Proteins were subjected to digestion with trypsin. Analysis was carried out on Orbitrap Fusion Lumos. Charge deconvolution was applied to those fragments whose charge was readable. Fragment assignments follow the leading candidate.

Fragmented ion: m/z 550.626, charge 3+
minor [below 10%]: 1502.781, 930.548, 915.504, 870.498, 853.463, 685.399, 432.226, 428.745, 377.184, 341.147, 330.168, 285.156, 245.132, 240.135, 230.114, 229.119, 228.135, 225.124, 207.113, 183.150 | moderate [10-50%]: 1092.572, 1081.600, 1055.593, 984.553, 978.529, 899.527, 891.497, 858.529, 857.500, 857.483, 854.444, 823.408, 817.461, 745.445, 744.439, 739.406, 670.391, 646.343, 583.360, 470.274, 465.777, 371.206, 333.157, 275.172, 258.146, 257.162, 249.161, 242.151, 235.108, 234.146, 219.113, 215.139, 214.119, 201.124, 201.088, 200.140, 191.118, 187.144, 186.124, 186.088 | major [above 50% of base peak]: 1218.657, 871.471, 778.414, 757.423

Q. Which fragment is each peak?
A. 234.146 y2, 371.206 y3, 470.274 y4, 583.360 y5, 670.391 y6, 757.423 y7, 871.471 y8, 984.553 y9, 1055.593 y10, 1218.657 y11, 219.113 b2, 333.157 b3, 432.226 b4, 739.406 y7-H2O, 853.463 y8-H2O, 854.444 y8-NH3, 191.118 a2, 285.156 internal ANV, 377.184 internal NVY

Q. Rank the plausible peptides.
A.
1) FANVYALNSSLVHSK (0.99)

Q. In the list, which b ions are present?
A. b2, b3 and b4.

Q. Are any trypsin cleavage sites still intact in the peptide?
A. No site was missed.